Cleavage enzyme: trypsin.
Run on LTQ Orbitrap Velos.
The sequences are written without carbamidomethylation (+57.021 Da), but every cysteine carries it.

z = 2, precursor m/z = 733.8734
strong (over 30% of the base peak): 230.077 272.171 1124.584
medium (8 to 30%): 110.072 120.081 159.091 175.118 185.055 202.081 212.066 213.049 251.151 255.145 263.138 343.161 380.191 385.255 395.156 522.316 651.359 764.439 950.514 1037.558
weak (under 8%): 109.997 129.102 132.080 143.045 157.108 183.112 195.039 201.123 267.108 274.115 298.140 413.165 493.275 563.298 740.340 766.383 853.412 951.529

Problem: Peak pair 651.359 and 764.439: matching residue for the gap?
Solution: The distance between the peaks is 113.080, which fits the residue mass of leucine or isoleucine (L/I), 113.084.

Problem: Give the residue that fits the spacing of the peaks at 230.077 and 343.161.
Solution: The gap comes to 113.084. The residue that fits is leucine or isoleucine (L/I), residue mass 113.084.

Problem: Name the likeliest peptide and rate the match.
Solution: DNLSSWLEHLPR
ID confidence: high

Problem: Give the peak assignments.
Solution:
Imm-H: 110.072
y1-H2O: 157.108
Imm-W: 159.091
y1: 175.118
int(LS-H2O): 183.112
int(LS): 201.123
a2: 202.081
b2-H2O: 212.066
b2-NH3: 213.049
b2: 230.077
int(HL): 251.151
y2-NH3: 255.145
int(EH): 267.108
y2: 272.171
b3: 343.161
int(LEH): 380.191
y3: 385.255
b4-NH3: 413.165
int(LEHL): 493.275
y4: 522.316
y5: 651.359
y6: 764.439
y7: 950.514
y8: 1037.558
y9: 1124.584

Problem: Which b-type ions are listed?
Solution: b2 and b3.

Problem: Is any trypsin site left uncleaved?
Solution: None present.